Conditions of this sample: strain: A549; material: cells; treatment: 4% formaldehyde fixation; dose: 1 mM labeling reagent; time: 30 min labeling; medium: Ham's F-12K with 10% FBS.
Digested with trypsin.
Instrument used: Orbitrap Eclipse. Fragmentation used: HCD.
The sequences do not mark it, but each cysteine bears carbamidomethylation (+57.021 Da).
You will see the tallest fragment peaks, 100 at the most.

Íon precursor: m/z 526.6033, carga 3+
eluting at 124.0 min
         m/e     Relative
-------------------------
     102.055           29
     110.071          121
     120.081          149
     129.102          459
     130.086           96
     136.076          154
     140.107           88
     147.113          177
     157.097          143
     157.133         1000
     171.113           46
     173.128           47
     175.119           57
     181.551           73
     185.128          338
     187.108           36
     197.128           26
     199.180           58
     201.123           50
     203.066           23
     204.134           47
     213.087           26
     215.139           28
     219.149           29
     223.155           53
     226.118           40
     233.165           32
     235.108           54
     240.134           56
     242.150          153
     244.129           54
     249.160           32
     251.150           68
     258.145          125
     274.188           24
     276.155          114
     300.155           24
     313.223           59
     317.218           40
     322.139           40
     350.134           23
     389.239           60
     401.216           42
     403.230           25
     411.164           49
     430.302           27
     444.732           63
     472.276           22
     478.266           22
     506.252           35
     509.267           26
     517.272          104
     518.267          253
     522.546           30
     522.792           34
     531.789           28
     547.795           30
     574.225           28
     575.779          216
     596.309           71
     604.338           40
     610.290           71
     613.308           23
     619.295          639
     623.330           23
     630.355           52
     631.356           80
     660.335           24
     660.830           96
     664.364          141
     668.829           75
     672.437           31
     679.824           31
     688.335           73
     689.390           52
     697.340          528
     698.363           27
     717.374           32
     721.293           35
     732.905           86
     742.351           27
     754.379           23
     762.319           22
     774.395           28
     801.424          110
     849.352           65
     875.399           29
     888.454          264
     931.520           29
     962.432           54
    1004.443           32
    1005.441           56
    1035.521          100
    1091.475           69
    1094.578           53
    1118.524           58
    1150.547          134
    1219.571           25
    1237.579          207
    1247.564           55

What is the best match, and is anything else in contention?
{"ALGVSN(deam)FSHFQIEK": "99%"}

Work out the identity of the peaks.
immonium E at 102.055, immonium H at 110.071, immonium F at 120.081, y1-H2O at 129.102, y1-NH3 at 130.086, y1 at 147.113, int(GV) at 157.097, a2 at 157.133, int(LG) at 171.113, b2 at 185.128, int(VS) at 187.108, int(SN(deam)) at 203.066, int(GVS-H2O) at 226.118, int(FS) at 235.108, b3 at 242.150, int(GVS) at 244.129, y2-H2O at 258.145, y2 at 276.155, int(SN(deam)F) at 350.134, y3 at 389.239, y6 2+ at 401.216, y7 2+ at 444.732, y8 2+ at 518.267, y9 2+ at 575.779, y10-H2O 2+ at 610.290, y10 2+ at 619.295, y5 at 664.364, y11 2+ at 668.829, y12-H2O 2+ at 688.335, y12 2+ at 697.340, y6 at 801.424, y7 at 888.454, y8 at 1035.521, y9 at 1150.547, y10-H2O at 1219.571, y10 at 1237.579